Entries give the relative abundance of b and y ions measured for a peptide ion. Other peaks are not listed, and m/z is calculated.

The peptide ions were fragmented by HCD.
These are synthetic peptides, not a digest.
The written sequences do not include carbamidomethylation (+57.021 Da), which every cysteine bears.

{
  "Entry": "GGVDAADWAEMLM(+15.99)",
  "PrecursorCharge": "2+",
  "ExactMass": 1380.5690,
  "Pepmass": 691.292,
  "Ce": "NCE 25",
  "peaks": [[166.053, 100, "y1"], [214.119, 8, "b3"], [279.137, 41, "y2"], [329.146, 6, "b4"], [400.183, 7, "b5"], [410.178, 20, "y3"], [471.220, 10, "b6"], [539.220, 12, "y4"], [610.258, 10, "y5"], [772.326, 10, "b8"], [796.337, 6, "y6"], [843.363, 8, "b9"], [972.406, 8, "b10"], [1103.446, 11, "b11"]]
}

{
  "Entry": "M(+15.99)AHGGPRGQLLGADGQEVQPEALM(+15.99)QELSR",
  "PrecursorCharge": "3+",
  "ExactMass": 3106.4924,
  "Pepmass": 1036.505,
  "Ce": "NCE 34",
  "peaks": [[175.119, 11, "y1"], [219.080, 6, "b2"], [262.151, 12, "y2"], [356.139, 19, "b3"], [375.235, 15, "y3"], [413.160, 5, "b4"], [454.711, 16, "b9^2"], [470.182, 6, "b5"], [504.278, 10, "y4"], [511.253, 26, "b10^2"], [567.795, 13, "b11^2"], [595.298, 27, "y10^2"], [596.306, 19, "b12^2"], [631.825, 13, "b13^2"], [632.336, 24, "y5"], [659.327, 3, "y11^2"], [689.338, 38, "b14^2"], [708.861, 3, "y12^2"], [717.849, 15, "b15^2"], [773.383, 7, "y13^2"], [779.372, 16, "y6"], [780.357, 8, "b8"], [781.878, 38, "b16^2"], [846.400, 73, "b17^2"], [892.456, 11, "y7"], [895.934, 23, "b18^2"], [908.416, 7, "b9"], [959.963, 15, "b19^2"], [963.493, 17, "y8"], [1021.500, 12, "b10"], [1092.535, 10, "y9"], [1134.584, 15, "b11"], [1189.588, 100, "y10"], [1191.605, 19, "b12"], [1262.642, 7, "b13"], [1302.618, 3, "b25^2"], [1317.647, 24, "y11"], [1319.666, 5, "y24^2"], [1376.688, 3, "y26^2"], [1377.669, 12, "b14"], [1416.715, 8, "y12"], [1434.691, 3, "b15"], [1545.758, 6, "y13"], [1562.749, 3, "b16"], [1691.792, 3, "b17"]]
}

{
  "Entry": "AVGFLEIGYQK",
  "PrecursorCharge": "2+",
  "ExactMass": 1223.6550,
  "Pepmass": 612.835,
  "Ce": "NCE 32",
  "peaks": [[147.113, 8, "y1"], [171.113, 65, "b2"], [228.134, 39, "b3"], [275.171, 16, "y2"], [304.674, 1, "y5^2"], [375.203, 9, "b4"], [425.737, 3, "y7^2"], [438.235, 17, "y3"], [488.287, 3, "b5"], [495.256, 58, "y4"], [499.271, 2, "y8^2"], [577.316, 1, "y10^2"], [608.340, 52, "y5"], [617.329, 5, "b6"], [730.413, 1, "b7"], [737.383, 54, "y6"], [787.435, 1, "b8"], [850.467, 63, "y7"], [997.535, 12, "y8"], [1054.557, 100, "y9"], [1153.625, 1, "y10"]]
}

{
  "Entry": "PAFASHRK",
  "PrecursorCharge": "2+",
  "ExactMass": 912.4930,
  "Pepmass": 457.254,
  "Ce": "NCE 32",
  "peaks": [[147.113, 90, "y1"], [169.097, 64, "b2"], [316.166, 19, "b3"], [373.209, 20, "y6^2"], [408.727, 13, "y7^2"], [440.273, 10, "y3"], [527.305, 18, "y4"], [598.342, 40, "y5"], [745.410, 100, "y6"], [816.448, 31, "y7"]]
}

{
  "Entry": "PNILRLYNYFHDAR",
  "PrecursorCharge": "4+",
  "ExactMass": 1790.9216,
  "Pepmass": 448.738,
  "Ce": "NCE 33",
  "peaks": [[175.119, 14, "y1"], [212.103, 24, "b2"], [246.156, 100, "y2"], [249.625, 51, "y4^2"], [323.159, 14, "y5^2"], [325.187, 4, "b3"], [361.183, 48, "y3"], [438.271, 3, "b4"], [452.227, 4, "y10^3"], [461.712, 5, "y7^2"], [489.921, 11, "y11^3"], [492.785, 17, "b8^2"], [498.242, 89, "y4"], [527.616, 13, "y12^3"], [565.630, 29, "y13^3"], [645.310, 42, "y5"], [734.378, 25, "y11^2"], [790.920, 4, "y12^2"], [808.374, 12, "y6"], [922.417, 4, "y7"], [984.562, 12, "b8"]]
}

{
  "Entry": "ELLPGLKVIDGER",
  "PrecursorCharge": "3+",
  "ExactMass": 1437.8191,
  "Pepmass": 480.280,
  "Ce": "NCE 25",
  "peaks": [[175.119, 1, "y1"], [181.095, 1, "y3^2"], [238.609, 1, "y4^2"], [243.134, 9, "b2"], [295.151, 1, "y5^2"], [304.162, 1, "y2"], [344.685, 1, "y6^2"], [356.218, 1, "b3"], [361.183, 6, "y3"], [408.732, 2, "y7^2"], [465.274, 1, "y8^2"], [476.210, 7, "y4"], [493.785, 8, "y9^2"], [510.292, 1, "b5"], [542.311, 100, "y10^2"], [589.294, 5, "y5"], [598.854, 15, "y11^2"], [623.376, 1, "b6"], [655.396, 1, "y12^2"], [688.362, 3, "y6"], [751.471, 1, "b7"], [816.457, 1, "y7"], [850.540, 1, "b8"], [929.541, 1, "y8"], [986.563, 1, "y9"], [1083.616, 1, "y10"]]
}

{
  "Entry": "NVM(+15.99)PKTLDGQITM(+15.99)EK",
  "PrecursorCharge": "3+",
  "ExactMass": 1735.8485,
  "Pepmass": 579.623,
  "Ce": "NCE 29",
  "peaks": [[147.113, 19, "y1"], [214.119, 50, "b2"], [276.155, 11, "y2"], [319.165, 9, "y5^2"], [361.154, 36, "b3"], [423.191, 19, "y3"], [458.234, 4, "b8^2"], [524.238, 100, "y4"], [550.774, 5, "b10^2"], [637.323, 76, "y5"], [640.332, 20, "y11^2"], [657.840, 5, "b12^2"], [687.349, 10, "b6"], [688.858, 80, "y12^2"], [762.376, 93, "y13^2"], [765.381, 8, "y6"], [800.433, 6, "b7"], [811.910, 4, "y14^2"], [822.403, 26, "y7"], [915.460, 9, "b8"], [937.430, 20, "y8"], [972.482, 7, "b9"], [1050.514, 4, "y9"], [1100.541, 11, "b10"], [1151.561, 16, "y10"], [1376.709, 4, "y12"], [1523.744, 3, "y13"]]
}

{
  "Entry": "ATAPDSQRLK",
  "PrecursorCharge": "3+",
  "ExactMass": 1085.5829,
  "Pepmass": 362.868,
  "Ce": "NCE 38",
  "peaks": [[147.113, 30, "y1"], [173.092, 27, "b2"], [422.238, 13, "y7^2"], [631.389, 97, "y5"], [746.416, 100, "y6"]]
}

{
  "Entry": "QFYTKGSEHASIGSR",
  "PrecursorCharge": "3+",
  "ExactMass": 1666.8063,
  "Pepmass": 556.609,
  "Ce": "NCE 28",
  "peaks": [[175.119, 5, "y1"], [262.151, 6, "y2"], [276.134, 16, "b2"], [319.172, 14, "y3"], [364.196, 23, "y7^2"], [428.717, 2, "y8^2"], [432.257, 14, "y4"], [439.198, 4, "b3"], [472.233, 6, "y9^2"], [500.744, 37, "y10^2"], [519.289, 58, "y5"], [539.751, 4, "b9^2"], [540.245, 4, "b4"], [564.791, 38, "y11^2"], [575.270, 3, "b10^2"], [590.326, 59, "y6"], [615.315, 48, "y12^2"], [618.786, 1, "b11^2"], [696.847, 100, "y13^2"], [770.381, 23, "y14^2"], [856.427, 3, "y8"], [941.436, 4, "b8"], [943.459, 2, "y9"], [1000.481, 9, "y10"]]
}

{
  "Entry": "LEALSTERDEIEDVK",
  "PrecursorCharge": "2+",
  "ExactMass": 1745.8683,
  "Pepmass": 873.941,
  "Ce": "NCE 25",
  "peaks": [[147.113, 21, "y1"], [243.134, 10, "b2"], [246.181, 87, "y2"], [314.171, 15, "b3"], [361.208, 16, "y3"], [427.255, 3, "b4"], [490.251, 9, "y4"], [572.778, 3, "b10^2"], [603.335, 8, "y5"], [629.320, 4, "b11^2"], [660.818, 3, "y11^2"], [693.841, 4, "b12^2"], [717.360, 6, "y12^2"], [732.377, 8, "y6"], [744.377, 3, "b7"], [751.354, 44, "b13^2"], [752.878, 33, "y13^2"], [800.889, 5, "b14^2"], [817.399, 5, "y14^2"], [847.404, 3, "y7"], [1003.505, 3, "y8"], [1015.505, 8, "b9"], [1144.548, 16, "b10"], [1257.632, 13, "b11"], [1320.628, 8, "y11"], [1386.675, 14, "b12"], [1501.702, 100, "b13"], [1504.749, 3, "y13"], [1600.770, 27, "b14"]]
}

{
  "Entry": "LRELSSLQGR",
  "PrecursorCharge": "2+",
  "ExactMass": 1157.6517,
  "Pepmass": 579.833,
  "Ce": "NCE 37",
  "peaks": [[175.119, 99, "y1"], [232.140, 26, "y2"], [270.192, 12, "b2"], [523.291, 13, "y9^2"], [560.315, 11, "y5"], [647.347, 57, "y6"], [686.383, 38, "b6"], [760.431, 38, "y7"], [799.467, 31, "b7"], [889.474, 100, "y8"], [927.526, 33, "b8"], [984.547, 14, "b9"]]
}

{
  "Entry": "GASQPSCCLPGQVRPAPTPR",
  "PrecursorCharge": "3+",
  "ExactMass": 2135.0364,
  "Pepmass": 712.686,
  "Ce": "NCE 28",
  "peaks": [[129.066, 5, "b2"], [175.119, 1, "y1"], [216.098, 12, "b3"], [272.172, 1, "y2"], [344.156, 3, "b4"], [397.735, 1, "y7^2"], [441.209, 1, "b5"], [447.269, 1, "y8^2"], [528.241, 1, "b6"], [539.809, 1, "y10^2"], [588.336, 16, "y11^2"], [638.362, 1, "y6"], [644.878, 4, "y12^2"], [724.893, 6, "y13^2"], [804.909, 6, "y14^2"], [848.424, 8, "y15^2"], [896.951, 100, "y16^2"], [960.980, 2, "y17^2"], [1004.496, 1, "y18^2"]]
}